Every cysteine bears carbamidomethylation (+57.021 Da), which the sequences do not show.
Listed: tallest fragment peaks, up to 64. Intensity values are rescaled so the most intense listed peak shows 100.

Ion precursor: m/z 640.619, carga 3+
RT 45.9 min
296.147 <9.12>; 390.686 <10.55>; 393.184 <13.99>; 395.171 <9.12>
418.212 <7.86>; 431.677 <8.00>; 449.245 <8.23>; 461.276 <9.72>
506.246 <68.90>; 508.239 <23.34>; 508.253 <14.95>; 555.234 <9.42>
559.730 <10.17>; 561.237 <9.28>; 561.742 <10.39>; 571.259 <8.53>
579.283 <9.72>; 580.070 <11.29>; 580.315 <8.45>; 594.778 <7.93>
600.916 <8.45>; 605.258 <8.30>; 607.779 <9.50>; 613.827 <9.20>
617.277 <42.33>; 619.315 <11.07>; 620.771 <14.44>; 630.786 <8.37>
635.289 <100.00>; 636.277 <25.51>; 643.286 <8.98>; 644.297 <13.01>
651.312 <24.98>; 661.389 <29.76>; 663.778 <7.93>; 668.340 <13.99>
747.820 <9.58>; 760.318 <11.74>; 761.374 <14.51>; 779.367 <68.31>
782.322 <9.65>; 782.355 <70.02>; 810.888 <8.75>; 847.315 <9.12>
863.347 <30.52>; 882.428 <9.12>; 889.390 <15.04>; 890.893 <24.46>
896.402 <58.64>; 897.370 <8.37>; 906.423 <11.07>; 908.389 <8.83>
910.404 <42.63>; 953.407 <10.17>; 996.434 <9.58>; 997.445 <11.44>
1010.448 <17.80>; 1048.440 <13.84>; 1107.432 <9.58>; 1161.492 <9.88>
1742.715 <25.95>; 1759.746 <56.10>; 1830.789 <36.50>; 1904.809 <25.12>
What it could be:
1) AAELHEQMNNFEPMMK: 99%
Theoretical neutral mass: 1918.8376 Da; Explained intensity: 53%; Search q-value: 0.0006; Neutral mass: 1918.835 Da; Order taken from the database: E3-E6, P13-K16
Marked peaks: y4 = 506.246, y5 +E = 635.289, y6 +F = 782.355, y7 +N = 896.402, y8 +N = 1010.448, y14++ = 889.390, b6 = 651.312, b7 +Q = 779.367, b8 +M = 910.404, b11++ +NNF = 643.286, y5-H2O = 617.277, y14-H2O = 1759.746, y15-H2O = 1830.789, b10-NH3++ = 561.237, b13-NH3++ = 747.820, int HEQ = 395.171, int LHEQ = 508.253, b10-NH3++ isotope = 561.742

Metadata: Taxon: Adineta vaga. The sample: material: whole animal soluble protein extract. Digestion: trypsin. What were the spectra measured on? timsTOF Pro.